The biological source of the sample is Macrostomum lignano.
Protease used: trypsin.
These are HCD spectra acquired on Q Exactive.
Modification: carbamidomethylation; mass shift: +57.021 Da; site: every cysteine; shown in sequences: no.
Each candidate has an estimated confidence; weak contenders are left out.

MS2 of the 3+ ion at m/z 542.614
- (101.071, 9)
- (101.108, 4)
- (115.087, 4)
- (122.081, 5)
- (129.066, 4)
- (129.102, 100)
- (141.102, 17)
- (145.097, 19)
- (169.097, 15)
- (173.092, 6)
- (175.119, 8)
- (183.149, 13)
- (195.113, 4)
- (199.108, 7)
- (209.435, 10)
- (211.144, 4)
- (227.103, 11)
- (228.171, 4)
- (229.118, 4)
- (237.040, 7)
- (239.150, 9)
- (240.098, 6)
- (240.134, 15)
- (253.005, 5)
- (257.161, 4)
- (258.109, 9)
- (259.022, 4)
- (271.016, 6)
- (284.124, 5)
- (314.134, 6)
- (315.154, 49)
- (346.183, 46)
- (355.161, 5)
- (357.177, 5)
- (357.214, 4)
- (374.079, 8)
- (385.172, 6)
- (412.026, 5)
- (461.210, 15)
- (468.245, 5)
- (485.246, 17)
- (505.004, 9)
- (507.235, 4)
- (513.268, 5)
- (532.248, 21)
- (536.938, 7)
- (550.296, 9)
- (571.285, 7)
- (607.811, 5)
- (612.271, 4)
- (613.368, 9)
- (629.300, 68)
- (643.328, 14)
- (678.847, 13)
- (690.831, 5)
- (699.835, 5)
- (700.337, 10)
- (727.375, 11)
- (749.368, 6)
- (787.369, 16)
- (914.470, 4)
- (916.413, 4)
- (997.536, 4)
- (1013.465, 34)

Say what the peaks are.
[(629.300, "y6"), (315.154, "y6++"), (346.183, "y3"), (1013.465, "y10"), (532.248, "y5"), (141.102, "int(AP-CO)"), (787.369, "y8"), (169.097, "int(AP)"), (240.134, "int(APA)"), (461.210, "y4"), (227.103, "int(PE)"), (700.337, "y7"), (101.071, "Imm-Q"), (258.109, "int(EQ)"), (613.368, "b5"), (175.119, "y1"), (571.285, "y11++"), (199.108, "int(PE-CO)"), (536.938, "precursor-NH3+++"), (749.368, "y14++"), (240.098, "int(EQ-H2O)"), (314.134, "int(PES)"), (385.172, "int(PESA)"), (357.177, "int(VEQ)"), (690.831, "y13-H2O++"), (699.835, "y13++"), (468.245, "b4-NH3"), (284.124, "int(PAD)"), (355.161, "int(APAD)"), (916.413, "y9"), (257.161, "int(QK)"), (101.108, "a1"), (228.171, "b2"), (997.536, "b9"), (229.118, "int(VE)"), (507.235, "y10++"), (612.271, "y6-NH3"), (211.144, "b2-NH3"), (357.214, "b3")]

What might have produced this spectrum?
KVEQKPESAPADGNR, 99%

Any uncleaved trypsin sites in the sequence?
Yes, 1; the enzyme did not cut after K1.